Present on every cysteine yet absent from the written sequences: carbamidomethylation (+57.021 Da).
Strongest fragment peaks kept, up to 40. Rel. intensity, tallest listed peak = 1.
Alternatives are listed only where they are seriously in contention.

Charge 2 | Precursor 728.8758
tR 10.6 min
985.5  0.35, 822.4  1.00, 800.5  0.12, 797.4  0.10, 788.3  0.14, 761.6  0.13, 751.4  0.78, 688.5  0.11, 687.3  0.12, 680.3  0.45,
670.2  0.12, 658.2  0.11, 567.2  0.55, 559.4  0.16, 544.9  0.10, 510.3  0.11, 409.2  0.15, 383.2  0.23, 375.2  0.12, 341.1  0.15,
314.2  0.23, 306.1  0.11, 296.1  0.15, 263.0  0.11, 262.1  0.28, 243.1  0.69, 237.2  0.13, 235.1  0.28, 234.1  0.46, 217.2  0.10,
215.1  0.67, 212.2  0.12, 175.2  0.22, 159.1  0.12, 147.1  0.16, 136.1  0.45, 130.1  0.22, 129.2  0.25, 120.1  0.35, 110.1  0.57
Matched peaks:
y1 +R	175.2
y3 +AY	409.2
y4 +T	510.3
y5 +G	567.2
y6 +L	680.3
y7 +A	751.4
y8 +A	822.4
y9 +Y	985.5
b2 +LE	243.1
b3 +A	314.2
b3-18	296.1
b4-18	383.2
a2	215.1
Imm-Y	136.1
Ranked matches:
  LEASAYAALGTAYR [0.99]
Theoretical neutral mass: 1455.7358 Da
Precursor error: +0.9 ppm
Backbone bonds with an ion: 10 of 13
Neutral mass: 1455.737 Da

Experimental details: Enzyme used for proteolysis: trypsin. For these measurements the instrument was Orbitrap Fusion Lumos. Fragment masses are of low resolution, good to about 0.5 m/z.